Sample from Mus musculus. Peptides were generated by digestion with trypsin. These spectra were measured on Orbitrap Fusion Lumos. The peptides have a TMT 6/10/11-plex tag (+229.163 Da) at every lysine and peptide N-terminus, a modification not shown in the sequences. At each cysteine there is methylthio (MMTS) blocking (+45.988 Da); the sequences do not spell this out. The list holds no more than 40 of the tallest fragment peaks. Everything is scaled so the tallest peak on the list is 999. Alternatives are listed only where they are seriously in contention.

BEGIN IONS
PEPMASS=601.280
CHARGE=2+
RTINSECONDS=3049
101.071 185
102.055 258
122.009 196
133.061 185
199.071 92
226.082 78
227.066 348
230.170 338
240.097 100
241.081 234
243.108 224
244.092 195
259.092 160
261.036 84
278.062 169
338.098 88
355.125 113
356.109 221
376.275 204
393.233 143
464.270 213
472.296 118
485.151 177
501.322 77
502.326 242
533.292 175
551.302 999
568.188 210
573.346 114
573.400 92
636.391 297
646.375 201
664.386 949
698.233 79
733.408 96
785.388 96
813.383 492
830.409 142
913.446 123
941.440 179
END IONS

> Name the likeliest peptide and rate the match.
#1 YASICQQN (99%)

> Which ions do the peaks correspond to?
imm Q 101.071 | y1+ 133.061 | intact tag 230.170 | y2-H2O+ 243.108 | y2-NH3+ 244.092 | CQ internal 278.062 | b1+ 393.233 | b2+ 464.270 | b3-H2O+ 533.292 | b3+ 551.302 | a4+ 636.391 | b4-H2O+ 646.375 | b4+ 664.386 | a5+ 785.388 | b5+ 813.383 | a6+ 913.446 | b6+ 941.440

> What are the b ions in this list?
b1, b2, b3, b4, b5 and b6.